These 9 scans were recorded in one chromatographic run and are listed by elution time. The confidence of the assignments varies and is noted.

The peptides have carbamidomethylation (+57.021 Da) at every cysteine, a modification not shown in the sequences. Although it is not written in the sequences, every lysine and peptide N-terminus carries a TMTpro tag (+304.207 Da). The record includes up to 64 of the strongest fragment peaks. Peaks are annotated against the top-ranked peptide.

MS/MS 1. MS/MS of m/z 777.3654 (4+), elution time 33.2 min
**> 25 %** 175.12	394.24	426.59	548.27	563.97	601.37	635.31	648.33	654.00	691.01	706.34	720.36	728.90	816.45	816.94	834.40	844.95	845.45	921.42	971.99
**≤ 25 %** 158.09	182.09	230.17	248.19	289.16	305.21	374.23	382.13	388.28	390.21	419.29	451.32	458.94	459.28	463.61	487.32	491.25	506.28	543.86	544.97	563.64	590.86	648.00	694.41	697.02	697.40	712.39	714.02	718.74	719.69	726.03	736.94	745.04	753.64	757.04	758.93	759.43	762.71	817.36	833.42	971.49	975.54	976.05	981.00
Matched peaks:
- 175.12: y1 +R
- 289.16: y3 +GG
- 390.21: y4 +T
- 491.25: y5 +T
- 548.27: y6 +G
- 635.31: y7 +S
- 706.34: y8 +A
- 834.40: y9 +Q
- 921.42: y10 +S
- 487.32: b3^2+ +VKH
- 543.86: b4^2+ +L
- 601.37: b5^2+ +D
- 694.41: b7^2+ +GE
- 758.93: b8^2+ +E
- 506.28: b8^3+
- 816.45: b9^2+ +D
- 844.95: b10^2+ +G
- 563.64: b10^3+
- 158.09: y1-NH3
- 817.36: y9-NH3
- 305.21: cleaved tag
- 563.97: b10^3+ 13C
- 845.45: b10^2+ 13C
Peptide candidates:
1. VKHLDGEEDGSS[Phospho]DQSQASGTTGGR (confidence 55%)
2. VKHLDGEEDGS[Phospho]SDQSQASGTTGGR (confidence 40%)
3. VKHLDGEEDGSSDQS[Phospho]QASGTTGGR (confidence 5%)
Positional isomers that this scan does not fully resolve.

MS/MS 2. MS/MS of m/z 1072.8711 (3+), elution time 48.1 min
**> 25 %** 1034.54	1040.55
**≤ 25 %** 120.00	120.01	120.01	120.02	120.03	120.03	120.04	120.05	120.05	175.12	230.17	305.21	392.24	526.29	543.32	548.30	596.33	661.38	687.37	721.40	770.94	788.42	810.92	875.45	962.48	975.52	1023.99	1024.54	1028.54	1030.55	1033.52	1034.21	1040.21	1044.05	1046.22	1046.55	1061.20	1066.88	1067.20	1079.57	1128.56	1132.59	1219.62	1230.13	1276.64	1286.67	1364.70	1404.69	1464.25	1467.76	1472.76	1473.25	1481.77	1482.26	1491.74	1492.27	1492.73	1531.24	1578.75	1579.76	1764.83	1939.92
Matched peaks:
- 175.12: y1 +R
- 543.32: y5
- 687.37: y7 +GS
- 788.42: y8 +T
- 875.45: y9 +S
- 962.48: y10 +S
- 1033.52: y11 +A
- 1132.59: y12 +V
- 1219.62: y13 +S
- 1276.64: y14 +G
- 1404.69: y15 +Q
- 1491.74: y16 +S
- 1578.75: y17 +S
- 392.24: b1 +S
- 596.33: b5^2+
- 526.29: y5-NH3
- 548.30: b3-H3PO4
- 661.38: b4-H3PO4
- 721.40: b9-H3PO4^2+
- 770.94: b10-H3PO4^2+
- 810.92: b10-H2O^2+
- 1472.76: b26-H3PO4^2+
- 1040.21: precursor-H3PO4^3+
- 1066.88: precursor-H2O^3+
- 1067.20: precursor-NH3^3+
- 305.21: cleaved tag
- 1579.76: y17 13C
Peptide candidates:
1. SSS[Phospho]LKSSSSVSSQGSVASSTGSPASIR (confidence 50%)
2. SS[Phospho]SLKSSSSVSSQGSVASSTGSPASIR (confidence 40%)
3. S[Phospho]SSLKSSSSVSSQGSVASSTGSPASIR (confidence 5%)
Positional isomers that this scan does not fully resolve.

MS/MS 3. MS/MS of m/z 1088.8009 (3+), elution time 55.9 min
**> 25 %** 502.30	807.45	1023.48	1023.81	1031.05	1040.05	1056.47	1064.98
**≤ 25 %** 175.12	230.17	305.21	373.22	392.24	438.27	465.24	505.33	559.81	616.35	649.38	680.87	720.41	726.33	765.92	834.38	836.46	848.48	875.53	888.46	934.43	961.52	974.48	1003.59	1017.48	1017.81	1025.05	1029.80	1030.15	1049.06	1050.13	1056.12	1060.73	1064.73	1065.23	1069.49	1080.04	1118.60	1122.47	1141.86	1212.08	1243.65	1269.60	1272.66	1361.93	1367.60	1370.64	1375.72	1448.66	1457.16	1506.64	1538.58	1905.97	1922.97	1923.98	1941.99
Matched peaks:
- 175.12: y1 +R
- 875.53: y6
- 438.27: y6^2+
- 1003.59: y8 +GA
- 502.30: y8^2+
- 559.81: y9^2+ +D
- 616.35: y10^2+ +L
- 680.87: y11^2+ +E
- 765.92: y13^2+ +GL
- 465.24: b1 +C
- 726.33: b4 +SSS
- 305.21: cleaved tag
Peptide candidates:
1. CSSSS[Phospho]GGGS[Phospho]SGDEDGLELDGAPGGGKR (confidence 40%)
2. CSSSS[Phospho]GGGSS[Phospho]GDEDGLELDGAPGGGKR (confidence 15%)
3. something else (confidence 45%)
Positional isomers that this scan does not fully resolve.

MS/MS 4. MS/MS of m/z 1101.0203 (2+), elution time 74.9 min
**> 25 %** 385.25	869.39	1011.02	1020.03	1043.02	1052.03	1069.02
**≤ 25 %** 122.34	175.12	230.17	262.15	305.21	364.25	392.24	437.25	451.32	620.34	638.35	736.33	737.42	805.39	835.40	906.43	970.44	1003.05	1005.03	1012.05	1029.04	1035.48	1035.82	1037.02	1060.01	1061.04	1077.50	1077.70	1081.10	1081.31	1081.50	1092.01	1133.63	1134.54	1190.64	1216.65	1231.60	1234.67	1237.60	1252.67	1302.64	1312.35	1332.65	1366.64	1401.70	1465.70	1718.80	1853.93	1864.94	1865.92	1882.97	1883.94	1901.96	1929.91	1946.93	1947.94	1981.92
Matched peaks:
- 175.12: y1 +R
- 385.25: y3 +PL
- 736.33: y6 +PSS[Phospho]
- 835.40: y7 +V
- 1134.54: y10 +GLE
- 1231.60: y11 +P
- 1332.65: y12 +T
- 392.24: b1 +S
- 869.39: b6
- 970.44: b7 +T
- 1237.60: b10 +PGL
- 1366.64: b11 +E
- 1465.70: b12 +V
- 638.35: y6-H3PO4
- 737.42: y7-H3PO4
- 1133.63: y11-H3PO4
- 1234.67: y12-H3PO4
- 805.39: b6-CH4SO
- 1302.64: b11-CH4SO
- 1401.70: b12-CH4SO
- 1718.80: b15-H3PO4
- 364.25: a1
- 1052.03: precursor-H3PO4^2+
- 1069.02: precursor-CH4SO^2+
- 1092.01: precursor-H2O^2+
- 305.21: cleaved tag
Peptide candidates:
1. SM[Oxidation]GTGDTPGLEVPSS[Phospho]PLR (confidence 95%)
Molecular formula: C83[13C]7H151N22[15N]2O35PS; Error: -6.7 ppm

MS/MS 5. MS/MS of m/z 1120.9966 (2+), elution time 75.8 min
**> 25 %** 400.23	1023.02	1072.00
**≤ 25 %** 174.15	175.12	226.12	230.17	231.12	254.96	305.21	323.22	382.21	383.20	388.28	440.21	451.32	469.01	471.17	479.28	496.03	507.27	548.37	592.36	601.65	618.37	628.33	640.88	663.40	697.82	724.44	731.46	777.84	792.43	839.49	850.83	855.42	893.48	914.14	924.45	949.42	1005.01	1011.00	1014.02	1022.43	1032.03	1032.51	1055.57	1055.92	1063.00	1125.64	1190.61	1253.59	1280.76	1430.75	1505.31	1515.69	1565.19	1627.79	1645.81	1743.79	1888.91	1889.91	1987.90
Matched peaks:
- 175.12: y1 +R
- 400.23: y3 +PQ
- 628.33: y5 +LD
- 479.28: b2 +SS
- 592.36: b3 +L
- 663.40: b4 +A
- 792.43: b5 +E
- 893.48: b6 +T
- 382.21: y3-H2O
- 383.20: y3-NH3
- 855.42: y8-H3PO4
- 1022.43: y9-H3PO4
- 1190.61: b9-H3PO4
- 1515.69: b12-H3PO4
- 1743.79: b14-H3PO4
- 1072.00: precursor-H3PO4^2+
- 305.21: cleaved tag
Peptide candidates:
1. SSLAETLDS[Phospho]TGS[Phospho]LDPQR (confidence 80%)
2. SSLAETLDS[Phospho]T[Phospho]GSLDPQR (confidence 15%)
Positional isomers that this scan does not fully resolve.

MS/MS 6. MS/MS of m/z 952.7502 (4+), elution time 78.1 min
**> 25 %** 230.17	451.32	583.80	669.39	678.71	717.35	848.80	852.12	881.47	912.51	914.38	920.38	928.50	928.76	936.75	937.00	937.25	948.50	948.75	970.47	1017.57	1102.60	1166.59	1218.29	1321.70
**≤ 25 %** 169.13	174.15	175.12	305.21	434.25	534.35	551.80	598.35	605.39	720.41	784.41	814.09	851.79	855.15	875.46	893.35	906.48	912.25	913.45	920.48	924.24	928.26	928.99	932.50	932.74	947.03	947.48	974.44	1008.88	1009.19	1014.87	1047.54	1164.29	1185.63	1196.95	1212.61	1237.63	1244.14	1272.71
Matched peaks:
- 451.32: y1 +K
- 598.35: y2 +M[Oxidation]
- 669.39: y3 +A
- 784.41: y4 +D
- 913.45: y5 +E
- 970.47: y6 +G
- 1166.59: y8 +PV
- 583.80: y8^2+
- 1237.63: y9 +A
- 434.25: b1 +E
- 1321.70: b19^2+
- 881.47: b19^3+
- 534.35: y2-CH4SO
- 605.39: y3-CH4SO
- 720.41: y4-CH4SO
- 906.48: y6-CH4SO
- 1102.60: y8-CH4SO
- 551.80: y8-CH4SO^2+
- 1017.57: b14-H3PO4^2+
- 1272.71: b19-H3PO4^2+
- 928.26: precursor-H3PO4^4+
- 936.75: precursor-CH4SO^4+
- 948.50: precursor-NH3^4+
- 305.21: cleaved tag
- 937.00: precursor-CH4SO^4+ 13C
- 937.25: precursor-CH4SO^4+ 13C2
- 948.75: precursor-NH3^4+ 13C
Peptide candidates:
1. ET[Phospho]AAGGLTLKEERSPQTLAPVGEDAM[Oxidation]K (confidence 75%)
2. ETAAGGLTLKEERS[Phospho]PQTLAPVGEDAM[Oxidation]K (confidence 10%)
3. something else (confidence 15%)
Positional isomers that this scan does not fully resolve.

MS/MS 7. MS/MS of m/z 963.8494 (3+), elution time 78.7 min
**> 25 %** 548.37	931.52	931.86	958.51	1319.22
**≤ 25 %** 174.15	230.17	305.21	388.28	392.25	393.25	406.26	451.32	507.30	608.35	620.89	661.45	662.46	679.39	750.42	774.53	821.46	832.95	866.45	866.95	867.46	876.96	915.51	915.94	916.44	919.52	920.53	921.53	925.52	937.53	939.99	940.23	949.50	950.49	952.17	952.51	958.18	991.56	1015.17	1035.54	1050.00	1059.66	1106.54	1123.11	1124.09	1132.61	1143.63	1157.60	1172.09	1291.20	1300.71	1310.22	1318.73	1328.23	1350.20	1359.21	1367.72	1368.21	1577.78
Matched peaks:
- 451.32: y1 +K
- 548.37: y2 +P
- 661.45: y3 +L
- 774.53: y4 +L
- 1059.66: y7 +PST
- 406.26: b1 +T
- 507.30: b2 +T
- 608.35: b3 +T
- 679.39: b4 +A
- 750.42: b5 +A
- 821.46: b6 +A
- 920.53: b7 +V
- 991.56: b8 +A
- 915.94: b16^2+
- 866.95: b16-H3PO4^2+
- 1050.00: b19-NH3^2+
- 1106.54: b20-NH3^2+
- 958.18: precursor-NH3^3+
- 305.21: cleaved tag
- 916.44: b16^2+ 13C
- 958.51: precursor-NH3^3+ 13C
Peptide candidates:
1. TTTAAAVASTGPSSRS[Phospho]PSTLLPK (confidence 60%)
2. TTTAAAVAS[Phospho]TGPSSRSPSTLLPK (confidence 15%)
3. TTTAAAVASTGPSS[Phospho]RSPSTLLPK (confidence 10%)
4. TTTAAAVASTGPS[Phospho]SRSPSTLLPK (confidence 10%)
Positional isomers that this scan does not fully resolve.

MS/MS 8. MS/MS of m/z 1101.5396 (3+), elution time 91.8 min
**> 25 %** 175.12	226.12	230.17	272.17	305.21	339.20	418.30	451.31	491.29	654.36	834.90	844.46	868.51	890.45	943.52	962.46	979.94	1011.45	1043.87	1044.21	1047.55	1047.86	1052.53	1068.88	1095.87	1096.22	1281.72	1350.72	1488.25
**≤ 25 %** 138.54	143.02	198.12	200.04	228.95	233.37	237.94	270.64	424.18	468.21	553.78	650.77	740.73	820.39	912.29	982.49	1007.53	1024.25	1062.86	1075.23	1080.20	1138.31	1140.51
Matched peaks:
- 175.12: y1 +R
- 272.17: y2 +P
- 654.36: y5 +PER
- 1011.45: y18^2+
- 491.29: b1 +W
- 844.46: b5
- 943.52: b6 +V
- 1281.72: b9 +PQL
- 962.46: y18-H3PO4^2+
- 1068.88: precursor-H3PO4^3+
- 1080.20: precursor-CH4SO^3+
- 1095.87: precursor-NH3^3+
- 339.20: int. PQL
- 305.21: cleaved tag
Peptide candidates:
1. WPQGAVPQLPPSAPATSEM[Oxidation]TTT[Phospho]PERPR (confidence 45%)
2. WPQGAVPQLPPSAPATS[Phospho]EM[Oxidation]TTTPERPR (confidence 15%)
3. WPQGAVPQLPPS[Phospho]APATSEM[Oxidation]TTTPERPR (confidence 15%)
4. WPQGAVPQLPPSAPATSEM[Oxidation]TT[Phospho]TPERPR (confidence 5%)
5. something else (confidence 20%)
Positional isomers that this scan does not fully resolve.

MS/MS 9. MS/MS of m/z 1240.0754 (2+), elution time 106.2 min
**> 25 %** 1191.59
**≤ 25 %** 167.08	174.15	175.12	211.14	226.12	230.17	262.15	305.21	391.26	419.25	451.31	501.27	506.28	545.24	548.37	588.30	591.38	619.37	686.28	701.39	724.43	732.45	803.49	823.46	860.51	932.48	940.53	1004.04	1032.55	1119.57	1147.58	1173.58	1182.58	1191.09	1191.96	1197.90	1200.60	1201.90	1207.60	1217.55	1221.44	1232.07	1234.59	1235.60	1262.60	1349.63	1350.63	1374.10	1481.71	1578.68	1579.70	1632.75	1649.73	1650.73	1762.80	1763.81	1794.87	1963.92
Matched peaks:
- 175.12: y1 +R
- 262.15: y2 +S
- 686.28: y6
- 1217.55: y11
- 419.25: b1 +N
- 506.28: b2 +S
- 619.37: b3 +L
- 732.45: b4 +L
- 803.49: b5 +A
- 860.51: b6 +G
- 1032.55: b8 +GD
- 1147.58: b9 +D
- 1262.60: b10 +D
- 501.27: y5-H3PO4
- 588.30: y6-H3PO4
- 701.39: y7-H3PO4
- 1119.57: y11-H3PO4
- 1234.59: y12-H3PO4
- 1349.63: y13-H3PO4
- 1578.68: y16-H3PO4
- 1649.73: y17-H3PO4
- 1762.80: y18-H3PO4
- 391.26: a1
- 1191.09: precursor-H3PO4^2+
- 305.21: cleaved tag
- 1350.63: y13-H3PO4 13C
- 1579.70: y16-H3PO4 13C
- 1650.73: y17-H3PO4 13C
- 1763.81: y18-H3PO4 13C
Peptide candidates:
1. NSLLAGGDDDTMSVISGIS[Phospho]SR (confidence 75%)
2. NSLLAGGDDDTMSVIS[Phospho]GISSR (confidence 15%)
3. NSLLAGGDDDTMSVISGISS[Phospho]R (confidence 5%)
Positional isomers that this scan does not fully resolve.

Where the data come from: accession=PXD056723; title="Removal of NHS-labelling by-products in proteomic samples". Organisms in this study: Homo sapiens and Bos taurus. Digestion was done with trypsin. Instrument: Orbitrap Ascend (fragmentation by HCD).